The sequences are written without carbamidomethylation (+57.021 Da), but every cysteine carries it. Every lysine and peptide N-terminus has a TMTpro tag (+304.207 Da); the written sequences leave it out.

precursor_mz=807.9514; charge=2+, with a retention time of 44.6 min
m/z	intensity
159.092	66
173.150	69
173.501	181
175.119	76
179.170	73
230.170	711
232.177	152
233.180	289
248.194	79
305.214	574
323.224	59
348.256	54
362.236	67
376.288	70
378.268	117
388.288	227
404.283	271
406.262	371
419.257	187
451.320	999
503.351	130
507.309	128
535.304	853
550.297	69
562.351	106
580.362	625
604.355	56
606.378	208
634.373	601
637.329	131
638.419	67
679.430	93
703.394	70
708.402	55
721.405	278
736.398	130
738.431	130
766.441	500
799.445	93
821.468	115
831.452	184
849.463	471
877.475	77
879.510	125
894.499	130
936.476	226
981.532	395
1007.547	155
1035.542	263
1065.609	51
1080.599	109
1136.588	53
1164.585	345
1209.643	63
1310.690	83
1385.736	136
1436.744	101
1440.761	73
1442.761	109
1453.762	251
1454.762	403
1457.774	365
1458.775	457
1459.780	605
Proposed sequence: NMSVAEVEK
Certainty: 0.95
PTMs: only the fixed ones
Monoisotopic mass: 1613.8944 Da
Precursor error: -3.8 ppm
Share of listed intensity explained: 30%
Bonds covered: 7 of 8
Protein's organism: Rattus norvegicus
Residues whose order the peaks leave open: A5-E6
Labelled peaks: y1 (451.320) | y2 (580.362) | y3 (679.430) | y5 (879.510) | y7 (1065.609) | b1 (419.257) | b2 (550.297) | b3 (637.329) | b4 (736.398) | b6 (936.476) | b7 (1035.542) | b8 (1164.585) | y2-H2O (562.351) | a4 (708.402) | a7 (1007.547) | a8 (1136.588) | prec-NH3²⁺ (799.445) | tag ion (305.214)
Another precursor seems to contribute: TEVSQWEK, charge 2, m/z 807.95; its peaks: b2 (535.304) | b3 (634.373) | b4 (721.405) | y3 (766.441) | b5 (849.463) | y4 (894.499) | y5 (981.532) | y6 (1080.599) | y7 (1209.643)

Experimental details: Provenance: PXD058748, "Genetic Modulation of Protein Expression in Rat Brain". The sample derives from Rattus norvegicus. Recorded for this sample: material: whole brain. Protease: trypsin. Tandem mass spectra were obtained on Orbitrap Fusion by means of HCD fragmentation.